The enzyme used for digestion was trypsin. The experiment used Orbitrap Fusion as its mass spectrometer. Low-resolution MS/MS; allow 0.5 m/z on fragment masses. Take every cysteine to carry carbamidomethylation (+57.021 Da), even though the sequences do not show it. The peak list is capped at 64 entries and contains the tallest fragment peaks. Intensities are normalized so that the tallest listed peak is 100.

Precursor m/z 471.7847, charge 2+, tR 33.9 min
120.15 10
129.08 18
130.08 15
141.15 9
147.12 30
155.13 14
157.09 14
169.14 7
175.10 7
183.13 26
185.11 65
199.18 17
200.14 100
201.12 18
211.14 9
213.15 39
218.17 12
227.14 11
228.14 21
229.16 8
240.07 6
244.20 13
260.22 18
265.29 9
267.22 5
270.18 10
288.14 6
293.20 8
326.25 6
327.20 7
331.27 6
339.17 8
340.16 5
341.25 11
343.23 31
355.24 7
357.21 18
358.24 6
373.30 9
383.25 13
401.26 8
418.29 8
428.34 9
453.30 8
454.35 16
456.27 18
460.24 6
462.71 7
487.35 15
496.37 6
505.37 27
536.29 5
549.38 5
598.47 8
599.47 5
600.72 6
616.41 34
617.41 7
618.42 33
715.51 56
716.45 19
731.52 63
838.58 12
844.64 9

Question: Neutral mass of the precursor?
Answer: 941.555 Da. Working: subtract the proton mass 1.00728 from the m/z, then multiply by 2.

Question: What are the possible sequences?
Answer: NLVENLIK, 99%

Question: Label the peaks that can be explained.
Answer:
129.08,y1-H2O
147.12,y1
200.14,a2
211.14,b2-NH3
228.14,b2
244.20,y4²⁺
260.22,y2
327.20,b3
355.24,y3-H2O
373.30,y3
456.27,b4
487.35,y4
616.41,y5
617.41,y5 13C
715.51,y6
716.45,y6 13C

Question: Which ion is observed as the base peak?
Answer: The m/z 200.14 peak is a2, meaning the first 2 residues (NL), charge 1+, minus CO.

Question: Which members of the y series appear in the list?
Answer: y1, y2, y3, y4, y5 and y6.

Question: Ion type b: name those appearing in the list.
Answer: b2, b3 and b4.

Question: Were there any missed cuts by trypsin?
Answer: None.